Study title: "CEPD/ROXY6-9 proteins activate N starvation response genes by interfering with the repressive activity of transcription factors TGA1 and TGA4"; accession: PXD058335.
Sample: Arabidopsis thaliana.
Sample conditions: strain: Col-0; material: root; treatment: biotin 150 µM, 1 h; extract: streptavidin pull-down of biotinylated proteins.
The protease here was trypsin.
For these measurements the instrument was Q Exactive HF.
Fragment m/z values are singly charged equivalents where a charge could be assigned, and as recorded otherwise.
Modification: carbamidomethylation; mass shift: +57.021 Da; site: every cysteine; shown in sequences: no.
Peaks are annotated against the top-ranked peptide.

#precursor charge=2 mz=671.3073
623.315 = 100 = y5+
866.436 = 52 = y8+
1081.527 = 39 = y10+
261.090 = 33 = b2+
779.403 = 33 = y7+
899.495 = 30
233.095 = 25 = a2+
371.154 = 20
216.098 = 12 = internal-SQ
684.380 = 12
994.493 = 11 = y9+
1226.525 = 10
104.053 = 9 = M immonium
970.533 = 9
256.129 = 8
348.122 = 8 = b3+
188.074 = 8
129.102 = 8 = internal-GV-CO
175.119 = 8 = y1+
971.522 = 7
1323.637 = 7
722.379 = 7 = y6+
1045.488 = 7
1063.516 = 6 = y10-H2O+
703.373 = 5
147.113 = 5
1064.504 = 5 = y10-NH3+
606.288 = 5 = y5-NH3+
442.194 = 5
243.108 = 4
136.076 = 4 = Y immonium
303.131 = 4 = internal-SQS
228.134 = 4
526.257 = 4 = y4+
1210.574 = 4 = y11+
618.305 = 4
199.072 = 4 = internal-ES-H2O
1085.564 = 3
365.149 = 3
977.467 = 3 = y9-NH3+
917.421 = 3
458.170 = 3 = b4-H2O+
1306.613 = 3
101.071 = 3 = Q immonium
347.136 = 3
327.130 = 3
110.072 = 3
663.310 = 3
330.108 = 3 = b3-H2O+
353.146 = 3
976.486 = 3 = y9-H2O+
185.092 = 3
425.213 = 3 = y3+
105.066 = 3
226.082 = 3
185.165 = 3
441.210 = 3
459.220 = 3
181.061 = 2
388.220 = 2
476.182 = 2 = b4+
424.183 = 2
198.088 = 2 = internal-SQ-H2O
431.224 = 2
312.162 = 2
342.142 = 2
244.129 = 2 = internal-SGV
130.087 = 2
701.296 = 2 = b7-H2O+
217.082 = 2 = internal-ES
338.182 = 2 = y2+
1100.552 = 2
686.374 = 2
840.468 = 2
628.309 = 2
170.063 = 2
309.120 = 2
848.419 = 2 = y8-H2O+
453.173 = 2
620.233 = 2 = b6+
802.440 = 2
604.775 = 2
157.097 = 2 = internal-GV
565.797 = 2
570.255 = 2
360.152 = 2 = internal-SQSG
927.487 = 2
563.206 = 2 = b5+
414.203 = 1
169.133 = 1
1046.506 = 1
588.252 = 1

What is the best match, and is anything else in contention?
MESQSGVPTSYR
Assignment confidence: very strong

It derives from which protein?
GYF domain-containing protein (At1g24300, F4I983), residues 212 to 223; the same sequence is also encoded elsewhere (other genes: 4).

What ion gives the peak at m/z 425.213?
Ion: y3+. m/z: 425.213. Corresponds to the last 3 residues (SYR), charge 1+.

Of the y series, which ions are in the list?
y1, y2, y3, y4, y5, y6, y7, y8, y9, y10 and y11.